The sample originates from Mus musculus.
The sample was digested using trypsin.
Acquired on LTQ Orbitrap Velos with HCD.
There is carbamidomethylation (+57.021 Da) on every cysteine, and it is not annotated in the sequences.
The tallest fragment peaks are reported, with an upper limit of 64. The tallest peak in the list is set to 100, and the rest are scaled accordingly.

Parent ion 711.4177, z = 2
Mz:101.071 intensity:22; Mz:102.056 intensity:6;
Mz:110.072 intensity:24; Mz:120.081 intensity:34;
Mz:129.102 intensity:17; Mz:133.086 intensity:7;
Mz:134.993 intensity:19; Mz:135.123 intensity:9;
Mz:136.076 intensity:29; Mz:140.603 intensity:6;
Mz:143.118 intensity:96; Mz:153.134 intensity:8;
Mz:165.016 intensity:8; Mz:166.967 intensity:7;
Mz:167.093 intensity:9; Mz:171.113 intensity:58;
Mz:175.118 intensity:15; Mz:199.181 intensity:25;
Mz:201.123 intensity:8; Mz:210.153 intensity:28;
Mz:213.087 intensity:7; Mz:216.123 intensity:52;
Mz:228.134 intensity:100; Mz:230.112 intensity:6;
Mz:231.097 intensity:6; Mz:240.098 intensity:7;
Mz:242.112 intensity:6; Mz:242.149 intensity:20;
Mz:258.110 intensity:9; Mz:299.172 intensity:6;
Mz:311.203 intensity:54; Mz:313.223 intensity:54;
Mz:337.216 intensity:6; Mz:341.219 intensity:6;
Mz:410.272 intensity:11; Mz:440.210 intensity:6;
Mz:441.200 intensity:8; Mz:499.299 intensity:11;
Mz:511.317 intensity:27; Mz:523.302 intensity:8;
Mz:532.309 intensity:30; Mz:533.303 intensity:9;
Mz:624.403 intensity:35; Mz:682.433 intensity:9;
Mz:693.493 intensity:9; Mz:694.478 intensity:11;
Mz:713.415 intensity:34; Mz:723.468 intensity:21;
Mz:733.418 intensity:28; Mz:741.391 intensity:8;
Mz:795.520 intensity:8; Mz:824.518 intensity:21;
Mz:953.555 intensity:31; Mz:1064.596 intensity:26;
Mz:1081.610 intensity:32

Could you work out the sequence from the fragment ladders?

Precursor m/z 711.4177, charge 2+, neutral mass 1420.821 Da.

The y series goes from the C-terminus, and its starting value is water plus a proton (19.018):
y1 153.134: +134.116 = K(+6.02)
y2 210.153: +57.019 = G
y3 311.203: +101.050 = T
y4 410.272: +99.069 = V
y5 511.317: +101.045 = T
y6 624.403: +113.086 = L/I
y7 723.468: +99.065 = V
y8 824.518: +101.050 = T
y9 953.555: +129.037 = E
y10 1081.610: +128.055 = Q
From the last y ion to the whole peptide (MH+): 340.22 = a stretch that the mass alone does not identify

b series, N-terminal residue first, counted from a proton (1.007):
b2 171.113: +170.106 = maybe A + V, or G + L/I; order not shown
b3 228.134: +57.021 = G
b4 341.219: +113.085 = L/I

That gives {170.106}GLQETVLTVTGK[Label:13C(6)]; these steps do not settle the rest. Any L could be I.

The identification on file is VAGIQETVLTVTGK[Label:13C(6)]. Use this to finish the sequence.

VA accounts for the 170.106 gap (calc. 170.106).
Calculated mass 1420.823 Da; observed 1420.821 Da.

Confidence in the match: very high, 99%
Annotated peaks:
- 153.134: y1
- 210.153: y2
- 311.203: y3
- 410.272: y4
- 511.317: y5
- 624.403: y6
- 723.468: y7
- 824.518: y8
- 953.555: y9
- 1081.610: y10
- 171.113: b2
- 228.134: b3
- 341.219: b4
- 135.123: y1-H2O
- 1064.596: y10-NH3
- 532.309: y10-H2O++
- 143.118: a2
- 313.223: a4
- 201.123: internal TV
- 213.087: internal ET-H2O
- 230.112: internal QE-CO
- 231.097: internal ET
- 240.098: internal QE-H2O
- 242.149: internal IQ
- 258.110: internal QE
- 299.172: internal GIQ
- 101.071: Imm-Q
- 102.056: Imm-E